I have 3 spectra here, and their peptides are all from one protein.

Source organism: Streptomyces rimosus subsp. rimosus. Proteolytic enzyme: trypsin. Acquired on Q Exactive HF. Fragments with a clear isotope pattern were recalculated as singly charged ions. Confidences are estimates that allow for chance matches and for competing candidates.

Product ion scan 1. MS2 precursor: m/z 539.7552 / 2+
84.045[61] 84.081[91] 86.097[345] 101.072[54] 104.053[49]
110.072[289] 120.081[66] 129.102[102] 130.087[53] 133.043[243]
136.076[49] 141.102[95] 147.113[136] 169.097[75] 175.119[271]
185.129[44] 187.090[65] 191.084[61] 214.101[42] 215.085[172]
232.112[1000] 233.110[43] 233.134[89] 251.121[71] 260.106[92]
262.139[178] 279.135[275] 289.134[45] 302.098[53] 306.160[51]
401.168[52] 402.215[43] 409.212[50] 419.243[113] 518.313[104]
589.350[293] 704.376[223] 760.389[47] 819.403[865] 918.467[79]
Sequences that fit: {"C[Carbamidomethyl]VDDAVIMR": "almost certain"}
Fragment ions: a2+ at 232.112, y7+ at 819.403, immonium L/I at 86.097, y5+ at 589.350, y1+ at 175.119, a1+ at 133.043, y6+ at 704.376, y3+ at 419.243, y4+ at 518.313, b2+ at 260.106, y8+ at 918.467, int DDA at 302.098, int VDDA at 401.168, y2+ at 306.160, immonium M at 104.053, y2-NH3+ at 289.134, y3-NH3+ at 402.215

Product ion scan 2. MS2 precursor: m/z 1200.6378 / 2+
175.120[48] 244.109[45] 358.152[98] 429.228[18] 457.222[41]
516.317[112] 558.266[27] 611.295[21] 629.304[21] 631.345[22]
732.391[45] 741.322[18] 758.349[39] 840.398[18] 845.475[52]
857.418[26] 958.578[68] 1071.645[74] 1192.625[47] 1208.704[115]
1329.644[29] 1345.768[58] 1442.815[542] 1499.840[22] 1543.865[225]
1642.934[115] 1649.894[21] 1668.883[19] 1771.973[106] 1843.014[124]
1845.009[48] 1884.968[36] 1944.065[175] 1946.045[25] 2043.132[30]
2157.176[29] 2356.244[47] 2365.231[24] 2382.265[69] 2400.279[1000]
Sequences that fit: {"GWNVTAEVTPHHLLLTDELVR": "almost certain"}
Fragment ions: p+ at 2400.279, y12+ at 1442.815, y13+ at 1543.865, y17+ at 1944.065, y16+ at 1843.014, y14+ at 1642.934, y10+ at 1208.704, y4+ at 516.317, y15+ at 1771.973, b3+ at 358.152, y9+ at 1071.645, y11+ at 1345.768, y7+ at 845.475, y1+ at 175.120, y6+ at 732.391, b2+ at 244.109, b4+ at 457.222, b7+ at 758.349, b17+ at 1884.968, y18+ at 2043.132, b12+ at 1329.644, y19+ at 2157.176, b5+ at 558.266, b8+ at 857.418, y5+ at 631.345, b6+ at 629.304, b6-H2O+ at 611.295, b15+ at 1668.883, a4+ at 429.228, b8-NH3+ at 840.398, b7-NH3+ at 741.322

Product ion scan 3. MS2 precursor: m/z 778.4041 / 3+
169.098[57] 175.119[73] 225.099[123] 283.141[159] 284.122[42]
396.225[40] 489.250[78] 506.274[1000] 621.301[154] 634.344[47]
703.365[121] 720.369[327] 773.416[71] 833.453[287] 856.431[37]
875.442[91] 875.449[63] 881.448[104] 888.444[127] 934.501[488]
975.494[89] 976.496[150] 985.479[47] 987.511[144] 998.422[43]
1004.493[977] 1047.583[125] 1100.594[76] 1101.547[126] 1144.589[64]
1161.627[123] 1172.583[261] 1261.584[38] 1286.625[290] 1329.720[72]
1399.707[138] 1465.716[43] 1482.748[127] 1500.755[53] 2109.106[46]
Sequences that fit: {"SHGRPVSPGEPANLTLVDPAYR": "almost certain"}
Fragment ions: y4+ at 506.274, b10+ at 1004.493, y8+ at 934.501, y6+ at 720.369, b13+ at 1286.625, y7+ at 833.453, b12+ at 1172.583, int PAN at 283.141, y5+ at 621.301, a10+ at 976.496, b14+ at 1399.707, b15-H2O+ at 1482.748, b11+ at 1101.547, y9+ at 1047.583, b2+ at 225.099, y10+ at 1161.627, b7-H2O+ at 703.365, y4-NH3+ at 489.250, y1+ at 175.119, y12+ at 1329.720, a12+ at 1144.589, b9+ at 875.449, int PA at 169.098, b15+ at 1500.755, b6+ at 634.344, y20+ at 2109.106, int PANL at 396.225

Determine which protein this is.
Dihydroorotase (pyrC, A0ABY3ZA97).

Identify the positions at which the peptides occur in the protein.
CVDDAVIMR (154-162), GWNVTAEVTPHHLLLTDELVR (248-268), SHGRPVSPGEPANLTLVDPAYR (365-386).

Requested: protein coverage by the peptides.
The covered part amounts to 52 of 429 residues (12%).